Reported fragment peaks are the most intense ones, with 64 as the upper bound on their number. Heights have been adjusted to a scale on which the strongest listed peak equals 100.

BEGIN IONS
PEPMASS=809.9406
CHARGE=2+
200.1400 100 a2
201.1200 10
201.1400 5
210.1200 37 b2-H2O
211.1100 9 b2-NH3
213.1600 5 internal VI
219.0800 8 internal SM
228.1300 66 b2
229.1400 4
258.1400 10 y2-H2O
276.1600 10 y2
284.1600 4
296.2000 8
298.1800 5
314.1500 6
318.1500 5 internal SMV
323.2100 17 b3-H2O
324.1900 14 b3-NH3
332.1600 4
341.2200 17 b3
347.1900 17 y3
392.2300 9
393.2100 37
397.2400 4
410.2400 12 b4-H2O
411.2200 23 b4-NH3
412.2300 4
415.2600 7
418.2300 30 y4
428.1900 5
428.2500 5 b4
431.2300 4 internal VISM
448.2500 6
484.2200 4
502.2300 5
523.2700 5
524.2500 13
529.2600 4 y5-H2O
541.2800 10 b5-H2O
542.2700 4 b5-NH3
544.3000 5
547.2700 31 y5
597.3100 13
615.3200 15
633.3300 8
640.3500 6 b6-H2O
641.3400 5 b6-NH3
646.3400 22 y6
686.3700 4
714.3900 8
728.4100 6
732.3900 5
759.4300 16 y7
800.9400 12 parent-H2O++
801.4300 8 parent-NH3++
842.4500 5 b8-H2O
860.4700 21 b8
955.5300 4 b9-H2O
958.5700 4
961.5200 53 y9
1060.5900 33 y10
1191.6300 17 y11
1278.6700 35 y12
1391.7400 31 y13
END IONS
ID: QVISMVTTLVEAAEK
How sure: 0.99
Could also be: nothing close
Molecular formula: C70H123N17O24S
Precursor mass error: +1.2 ppm
Explained intensity: 77%
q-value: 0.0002
Stretches of unproven order: Q1-V2, E14-K15

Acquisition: Species of origin: Rattus norvegicus. Peptides were produced with trypsin as the protease. Mass spectrometer used: Q Exactive HF-X.